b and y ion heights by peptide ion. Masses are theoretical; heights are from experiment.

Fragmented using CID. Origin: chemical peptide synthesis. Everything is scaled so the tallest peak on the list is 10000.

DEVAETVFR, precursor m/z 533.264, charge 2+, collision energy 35
175.119, 400 (y1+)
245.077, 5601 (b2+)
322.187, 1899 (y2+)
326.177, 300 (y5++)
344.145, 3899 (b3+)
411.229, 800 (y7++)
415.182, 2000 (b4+)
421.256, 1200 (y3+)
475.751, 900 (y8++)
522.303, 2400 (y4+)
544.225, 1200 (b5+)
645.273, 800 (b6+)
651.346, 3999 (y5+)
722.383, 10000 (y6+)
744.341, 700 (b7+)
821.452, 5498 (y7+)
891.409, 500 (b8+)

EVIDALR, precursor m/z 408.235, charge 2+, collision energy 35
175.119, 3101 (y1+)
229.118, 1400 (b2+)
288.203, 3799 (y2+)
294.179, 9199 (y5++)
342.202, 400 (b3+)
343.713, 200 (y6++)
359.240, 3501 (y3+)
457.229, 200 (b4+)
474.267, 10000 (y4+)
528.266, 500 (b5+)
587.351, 3000 (y5+)
641.350, 200 (b6+)

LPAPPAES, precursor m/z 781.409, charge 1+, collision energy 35
379.234, 300 (b4+)
403.182, 600 (y4+)
500.235, 10000 (y5+)
547.324, 600 (b6+)
571.272, 1200 (y6+)
668.325, 600 (y7+)
676.366, 2800 (b7+)

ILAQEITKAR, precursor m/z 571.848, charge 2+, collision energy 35
175.119, 300 (y1+)
227.175, 2100 (b2+)
246.156, 800 (y2+)
298.213, 600 (b3+)
359.216, 300 (y6++)
374.251, 1100 (y3+)
423.246, 1100 (y7++)
426.271, 300 (b4+)
449.274, 300 (b8++)
458.764, 10000 (y8++)
475.299, 3701 (y4+)
515.306, 7002 (y9++)
555.314, 1200 (b5+)
588.383, 3899 (y5+)
668.398, 400 (b6+)
717.425, 5498 (y6+)
769.445, 200 (b7+)
845.484, 3301 (y7+)
897.540, 100 (b8+)
916.521, 7500 (y8+)
968.578, 600 (b9+)
1029.605, 300 (y9+)

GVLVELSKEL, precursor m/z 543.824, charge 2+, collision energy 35
261.145, 1801 (y2+)
270.181, 1000 (b3+)
369.250, 1200 (b4+)
389.239, 1700 (y3+)
409.237, 400 (y7++)
413.755, 2300 (b8++)
465.779, 1300 (y8++)
476.271, 1700 (y4+)
478.277, 5801 (b9++)
498.292, 1200 (b5+)
515.313, 900 (y9++)
589.356, 1000 (y5+)
611.376, 1899 (b6+)
698.408, 2300 (b7+)
718.398, 2400 (y6+)
817.467, 1200 (y7+)
826.503, 6499 (b8+)
930.551, 500 (y8+)
955.546, 10000 (b9+)

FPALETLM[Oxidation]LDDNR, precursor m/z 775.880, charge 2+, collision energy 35
245.128, 1190 (b2+)
289.162, 5952 (y2+)
316.166, 1904 (b3+)
390.171, 476 (y6++)
404.189, 2856 (y3+)
429.250, 1904 (b4+)
446.713, 238 (y7++)
519.216, 3572 (y4+)
558.292, 3809 (b5+)
561.758, 476 (y9++)
618.300, 714 (y10++)
632.300, 5000 (y5+)
653.819, 714 (y11++)
659.340, 1666 (b6+)
702.345, 4761 (y12++)
779.335, 476 (y6+)
892.419, 5000 (y7+)
919.459, 2142 (b8+)
993.467, 10000 (y8+)
1032.543, 2380 (b9+)
1122.510, 9287 (y9+)
1147.570, 2620 (b10+)
1235.594, 3572 (y10+)
1262.597, 5000 (b11+)
1306.631, 2856 (y11+)
1376.640, 476 (b12+)

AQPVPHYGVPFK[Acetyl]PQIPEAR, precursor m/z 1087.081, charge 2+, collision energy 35
396.224, 200 (b4+)
472.251, 1300 (y4+)
585.336, 200 (y5+)
597.309, 200 (b11++)
612.840, 200 (y10++)
630.336, 300 (b6+)
772.417, 200 (y13++)
793.399, 900 (b7+)
810.447, 4199 (y7+)
840.946, 400 (y14++)
850.421, 300 (b8+)
851.459, 100 (b15++)
889.473, 4900 (y15++)
899.986, 100 (b16++)
949.489, 3799 (b9+)
980.552, 500 (y8+)
987.533, 8501 (y17++)
1046.542, 200 (b10+)
1127.621, 200 (y9+)
1193.610, 300 (b11+)
1224.674, 10000 (y10+)
1323.742, 500 (y11+)
1363.716, 2100 (b12+)
1380.763, 3000 (y12+)
1543.827, 1400 (y13+)
1588.827, 100 (b14+)
1680.886, 300 (y14+)
1701.911, 900 (b15+)
1777.938, 2800 (y15+)
1928.006, 200 (b17+)

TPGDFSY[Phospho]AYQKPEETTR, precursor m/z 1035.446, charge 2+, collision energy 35
377.214, 100 (y3+)
506.257, 300 (y4+)
732.352, 3101 (y6+)
733.322, 600 (y11++)
776.838, 200 (y12++)
848.286, 100 (b7+)
850.372, 1500 (y13++)
860.447, 1300 (y7+)
907.885, 800 (y14++)
919.323, 100 (b8+)
936.396, 10000 (y15++)
984.922, 400 (y16++)
988.506, 700 (y8+)
1082.387, 100 (b9+)
1151.569, 700 (y9+)
1210.445, 300 (b10+)
1222.606, 500 (y10+)
1338.540, 800 (b11+)
1465.636, 200 (y11+)
1552.668, 200 (y12+)
1564.636, 100 (b13+)
1699.736, 200 (y13+)

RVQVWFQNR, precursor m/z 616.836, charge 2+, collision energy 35
175.119, 588 (y1+)
256.177, 588 (b2+)
289.162, 588 (y2+)
384.235, 2354 (b3+)
417.220, 1177 (y3+)
483.304, 5884 (b4+)
529.780, 1765 (b8++)
564.289, 2354 (y4+)
669.383, 10000 (b5+)
750.368, 4119 (y5+)
816.452, 7646 (b6+)
849.437, 3530 (y6+)
944.510, 5884 (b7+)
977.495, 5293 (y7+)
1058.553, 5884 (b8+)
1076.564, 7061 (y8+)

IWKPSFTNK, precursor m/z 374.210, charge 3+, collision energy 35
147.113, 300 (y1+)
261.156, 300 (y2+)
263.163, 100 (b4++)
298.656, 1700 (y5++)
300.171, 700 (b2+)
347.182, 300 (y6++)
362.203, 1400 (y3+)
411.229, 2400 (y7++)
430.737, 1400 (b7++)
487.758, 300 (b8++)
504.269, 10000 (y8++)
509.272, 200 (y4+)
693.357, 2500 (y6+)

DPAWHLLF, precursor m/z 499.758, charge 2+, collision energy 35
166.086, 3000 (y1+)
213.087, 600 (b2+)
279.170, 900 (y2+)
284.124, 1200 (b3+)
360.677, 600 (b6++)
392.254, 200 (y3+)
393.719, 1000 (y6++)
417.219, 7900 (b7++)
442.245, 1500 (y7++)
470.203, 500 (b4+)
529.313, 900 (y4+)
607.262, 700 (b5+)
715.393, 2400 (y5+)
720.346, 2400 (b6+)
786.430, 1600 (y6+)
833.430, 10000 (b7+)

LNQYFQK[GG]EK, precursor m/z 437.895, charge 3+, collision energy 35
147.113, 400 (y1+)
228.134, 1100 (b2+)
259.650, 300 (y3++)
276.155, 3201 (y2+)
323.680, 1500 (y4++)
356.193, 1300 (b3+)
397.214, 3899 (y5++)
478.745, 2200 (y6++)
518.293, 7900 (y3+)
519.256, 7100 (b4+)
542.775, 3501 (y7++)
583.285, 800 (b8++)
599.796, 10000 (y8++)
646.352, 2700 (y4+)
666.325, 2000 (b5+)
793.420, 300 (y5+)
794.383, 500 (b6+)
956.484, 100 (y6+)